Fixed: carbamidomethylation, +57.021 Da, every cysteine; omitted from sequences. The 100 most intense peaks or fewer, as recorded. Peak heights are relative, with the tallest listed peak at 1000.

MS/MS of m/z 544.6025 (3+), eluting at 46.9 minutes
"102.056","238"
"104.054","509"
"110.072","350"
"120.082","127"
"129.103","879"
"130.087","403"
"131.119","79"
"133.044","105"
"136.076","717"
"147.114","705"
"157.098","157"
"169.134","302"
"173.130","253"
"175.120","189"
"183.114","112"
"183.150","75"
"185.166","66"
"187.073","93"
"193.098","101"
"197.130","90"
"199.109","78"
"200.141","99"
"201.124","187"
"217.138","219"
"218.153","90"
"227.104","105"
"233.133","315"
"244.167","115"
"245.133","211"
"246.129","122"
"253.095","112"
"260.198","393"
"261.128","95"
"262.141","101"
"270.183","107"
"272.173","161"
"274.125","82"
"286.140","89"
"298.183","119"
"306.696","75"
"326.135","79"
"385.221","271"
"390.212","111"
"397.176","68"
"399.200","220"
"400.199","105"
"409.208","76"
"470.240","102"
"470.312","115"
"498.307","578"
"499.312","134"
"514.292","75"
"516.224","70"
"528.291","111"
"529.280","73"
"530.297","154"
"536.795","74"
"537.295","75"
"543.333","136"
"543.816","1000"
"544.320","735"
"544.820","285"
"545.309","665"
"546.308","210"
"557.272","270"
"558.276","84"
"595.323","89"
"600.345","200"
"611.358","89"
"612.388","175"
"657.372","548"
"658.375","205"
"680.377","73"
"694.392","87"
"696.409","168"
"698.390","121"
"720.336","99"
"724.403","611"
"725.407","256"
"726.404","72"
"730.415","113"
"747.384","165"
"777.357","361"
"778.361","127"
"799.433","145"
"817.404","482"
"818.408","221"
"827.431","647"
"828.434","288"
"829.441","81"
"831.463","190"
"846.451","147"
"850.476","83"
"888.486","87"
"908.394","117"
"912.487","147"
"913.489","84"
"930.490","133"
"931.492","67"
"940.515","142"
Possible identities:
  IRDIPEMGYSAHDK [near certain]
Modified residues: none; Calculated mass: 1630.7773 Da; Share of listed intensity explained: 37%; Bond coverage: 11 of 13; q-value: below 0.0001; From protein: Medium-chain fatty acid-CoA ligase (FAA21, A0A1D8PJI7); Location: 497-510; Organism: Candida albicans
Fragment matches: 147.11 (y1+), 262.14 (y2+), 399.20 (y3+), 470.24 (y4+), 557.27 (y5+), 720.34 (y6+), 777.36 (y7+), 908.39 (y8+), 385.22 (b3+), 498.31 (b4+), 298.18 (b5++), 724.40 (b6+), 129.10 (y1-H2O+), 130.09 (y1-NH3+), 470.31 (a4+), 696.41 (a6+), 102.06 (immonium E), 104.05 (immonium M), 110.07 (immonium H), 136.08 (immonium Y), 400.20 (y3+ iso1), 499.31 (b4+ iso1), 558.28 (y5+ iso1), 725.41 (b6+ iso1), 778.36 (y7+ iso1)

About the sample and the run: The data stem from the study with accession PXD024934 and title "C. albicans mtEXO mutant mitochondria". The sample was sourced from Candida albicans. Experimental condition: material: isolated mitochondria; extract: FASP trypsin digest. Peptides were produced with trypsin as the protease. Instrument: LTQ Orbitrap Elite; fragmentation: HCD.